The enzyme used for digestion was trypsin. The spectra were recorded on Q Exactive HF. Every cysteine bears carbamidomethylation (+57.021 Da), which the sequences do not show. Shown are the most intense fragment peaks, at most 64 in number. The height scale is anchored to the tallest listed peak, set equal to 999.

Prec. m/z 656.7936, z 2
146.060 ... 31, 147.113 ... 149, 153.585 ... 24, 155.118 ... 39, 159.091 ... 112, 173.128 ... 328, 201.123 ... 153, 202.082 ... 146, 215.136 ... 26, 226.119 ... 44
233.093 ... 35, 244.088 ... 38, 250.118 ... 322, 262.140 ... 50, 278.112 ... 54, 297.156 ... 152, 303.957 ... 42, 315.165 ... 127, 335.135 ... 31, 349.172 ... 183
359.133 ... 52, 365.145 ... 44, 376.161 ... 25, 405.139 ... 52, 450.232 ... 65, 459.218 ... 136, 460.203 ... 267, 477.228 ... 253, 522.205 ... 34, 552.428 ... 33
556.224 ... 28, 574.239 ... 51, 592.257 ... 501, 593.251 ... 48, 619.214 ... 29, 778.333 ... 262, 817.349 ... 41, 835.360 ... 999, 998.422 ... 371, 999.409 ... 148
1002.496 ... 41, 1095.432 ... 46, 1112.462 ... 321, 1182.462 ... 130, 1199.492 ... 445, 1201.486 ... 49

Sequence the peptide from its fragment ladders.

The 2+ precursor at m/z 656.7936 corresponds to a neutral mass of 1311.573 Da.

y ions in order from the C-terminus, measured from water plus a proton (19.018):
y1 147.113: +128.095 = K
y2 262.140: +115.027 = D
y3 349.172: +87.032 = S
y4 477.228: +128.056 = Q
y5 592.257: +115.029 = D
y6 778.333: +186.076 = W
y7 835.360: +57.027 = G
y8 998.422: +163.062 = Y
y9 1112.462: +114.040 = N
y10 1199.492: +87.030 = S
The whole peptide (MH+) lies 113.09 above the last y ion, matching L/I

The b series is read from the N-terminus and starts from a proton (1.007):
b2 201.123: +200.116 = maybe L/I + S, or T + V; order not shown
b3 315.165: +114.042 = N

The peptide that matches is ISNYGWDQSDK, with a calculated mass of 1311.573 Da. The masses do not tell L from I, so that choice is not read from the ladders.

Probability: 0.99
Peak identities:
| m/z | ion |
|---|---|
| 147.113 | y1 |
| 159.091 | imm W |
| 173.128 | a2 |
| 201.123 | b2 |
| 202.082 | int SN |
| 250.118 | int NY-CO |
| 262.140 | y2 |
| 278.112 | int NY |
| 297.156 | b3-H2O |
| 315.165 | b3 |
| 335.135 | int NYG |
| 349.172 | y3 |
| 359.133 | int GWD |
| 365.145 | int SNY |
| 459.218 | y4-H2O |
| 460.203 | y4-NH3 |
| 477.228 | y4 |
| 574.239 | y5-H2O |
| 592.257 | y5 |
| 778.333 | y6 |
| 817.349 | y7-H2O |
| 835.360 | y7 |
| 998.422 | y8 |
| 1095.432 | y9-NH3 |
| 1112.462 | y9 |
| 1182.462 | y10-NH3 |
| 1199.492 | y10 |